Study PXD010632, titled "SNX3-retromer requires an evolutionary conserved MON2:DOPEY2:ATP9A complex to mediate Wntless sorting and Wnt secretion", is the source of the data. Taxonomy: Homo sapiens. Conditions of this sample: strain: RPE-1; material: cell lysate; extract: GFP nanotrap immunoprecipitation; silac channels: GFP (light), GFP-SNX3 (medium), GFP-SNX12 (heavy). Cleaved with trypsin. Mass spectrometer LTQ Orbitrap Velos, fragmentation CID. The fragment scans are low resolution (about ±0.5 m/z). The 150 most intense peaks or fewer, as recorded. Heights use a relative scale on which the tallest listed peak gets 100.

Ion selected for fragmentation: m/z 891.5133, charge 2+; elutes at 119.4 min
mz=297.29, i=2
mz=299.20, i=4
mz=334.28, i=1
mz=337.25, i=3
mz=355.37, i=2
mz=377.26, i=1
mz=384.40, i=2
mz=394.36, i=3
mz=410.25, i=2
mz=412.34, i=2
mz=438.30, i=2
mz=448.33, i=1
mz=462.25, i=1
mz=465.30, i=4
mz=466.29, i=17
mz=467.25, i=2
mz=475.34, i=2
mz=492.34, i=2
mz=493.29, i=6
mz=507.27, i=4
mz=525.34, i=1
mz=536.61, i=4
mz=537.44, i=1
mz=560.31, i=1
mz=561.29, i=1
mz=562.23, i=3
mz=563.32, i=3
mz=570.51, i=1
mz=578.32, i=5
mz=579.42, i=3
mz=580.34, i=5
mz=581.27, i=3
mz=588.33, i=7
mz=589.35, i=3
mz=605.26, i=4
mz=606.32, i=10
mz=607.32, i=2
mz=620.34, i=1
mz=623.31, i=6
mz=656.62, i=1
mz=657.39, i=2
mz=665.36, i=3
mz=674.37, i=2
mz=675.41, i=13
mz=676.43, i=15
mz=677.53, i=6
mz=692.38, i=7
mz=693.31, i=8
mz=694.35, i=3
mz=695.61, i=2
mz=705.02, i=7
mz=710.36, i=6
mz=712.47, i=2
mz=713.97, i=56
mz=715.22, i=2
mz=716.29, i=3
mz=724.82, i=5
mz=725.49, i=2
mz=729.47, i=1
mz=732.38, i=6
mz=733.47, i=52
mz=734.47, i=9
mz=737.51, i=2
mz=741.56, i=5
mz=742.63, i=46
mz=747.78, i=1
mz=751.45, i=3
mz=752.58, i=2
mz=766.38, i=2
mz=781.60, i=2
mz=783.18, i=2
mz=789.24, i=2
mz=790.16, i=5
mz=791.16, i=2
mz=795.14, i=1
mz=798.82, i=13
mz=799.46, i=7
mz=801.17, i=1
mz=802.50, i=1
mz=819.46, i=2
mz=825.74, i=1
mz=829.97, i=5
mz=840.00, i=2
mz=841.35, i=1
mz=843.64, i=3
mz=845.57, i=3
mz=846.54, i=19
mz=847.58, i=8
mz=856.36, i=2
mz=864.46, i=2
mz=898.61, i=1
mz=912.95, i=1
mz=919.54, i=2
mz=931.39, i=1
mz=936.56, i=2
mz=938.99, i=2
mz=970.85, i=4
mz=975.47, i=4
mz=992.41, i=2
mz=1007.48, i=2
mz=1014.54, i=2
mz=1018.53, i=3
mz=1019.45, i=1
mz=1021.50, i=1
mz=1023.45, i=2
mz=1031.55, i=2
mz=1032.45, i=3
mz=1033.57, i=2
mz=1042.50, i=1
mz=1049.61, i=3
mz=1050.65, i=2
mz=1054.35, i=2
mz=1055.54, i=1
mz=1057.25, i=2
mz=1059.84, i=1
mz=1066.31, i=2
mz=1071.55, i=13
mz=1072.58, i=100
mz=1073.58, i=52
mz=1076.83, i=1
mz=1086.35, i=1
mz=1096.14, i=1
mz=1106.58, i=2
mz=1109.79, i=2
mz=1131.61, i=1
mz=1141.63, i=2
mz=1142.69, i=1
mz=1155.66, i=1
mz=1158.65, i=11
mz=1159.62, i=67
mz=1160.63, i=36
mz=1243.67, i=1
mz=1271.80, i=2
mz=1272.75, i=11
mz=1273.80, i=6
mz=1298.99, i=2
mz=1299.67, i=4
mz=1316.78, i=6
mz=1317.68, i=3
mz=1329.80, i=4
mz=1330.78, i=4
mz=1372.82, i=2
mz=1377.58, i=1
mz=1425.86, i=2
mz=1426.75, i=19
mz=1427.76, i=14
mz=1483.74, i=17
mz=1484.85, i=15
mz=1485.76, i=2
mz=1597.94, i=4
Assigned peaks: b(3) at 299.20 | y(4) at 466.29 | y(4) M+1 at 467.25 | b(6)-H2O at 492.34 | b(6)-NH3 at 493.29 | y(5) at 579.42 | y(11)^2+ at 580.34 | b(7)-H2O at 605.26 | b(7)-NH3 at 606.32 | b(7)-NH3 M+1 at 607.32 | b(7) at 623.31 | y(13)^2+ at 665.36 | y(6) at 676.43 | y(6) M+1 at 677.53 | b(8)-H2O at 692.38 | b(8)-NH3 at 693.31 | b(8)-NH3 M+1 at 694.35 | b(8) at 710.36 | y(14)^2+ at 713.97 | y(7) at 733.47 | y(7) M+1 at 734.47 | y(15)^2+ at 742.63 | y(16)^2+ at 798.82 | y(8) at 846.54 | y(8) M+1 at 847.58 | b(10)-NH3 at 919.54 | b(11)-NH3 at 1032.45 | b(11)-NH3 M+1 at 1033.57 | b(11) at 1049.61 | b(11) M+1 at 1050.65 | y(10) at 1072.58 | y(10) M+1 at 1073.58 | b(12) at 1106.58 | y(11)-H2O at 1141.63 | y(11)-H2O M+1 at 1142.69 | y(11) at 1159.62 | y(11) M+1 at 1160.63 | y(12) at 1272.75 | y(12) M+1 at 1273.80 | b(14)-NH3 at 1299.67 | b(14) at 1316.78 | b(14) M+1 at 1317.68 | y(13) at 1329.80 | y(13) M+1 at 1330.78 | y(14) at 1426.75 | y(14) M+1 at 1427.76 | y(15) at 1483.74 | b(16) at 1484.85 | b(16) M+1 at 1485.76 | b(17) at 1597.94
Ranking:
1. NALGPGLSPELGPLPALR[Label:13C(6)15N(4)] [high]
Modifications: a heavy SILAC label on R18; Error: +2.6 ppm; Matched intensity: 73%; Bond coverage: 14 of 17; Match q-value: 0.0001; Organism: Homo sapiens; Stretches of unproven order: N1-A2, P9-E10, P15-A16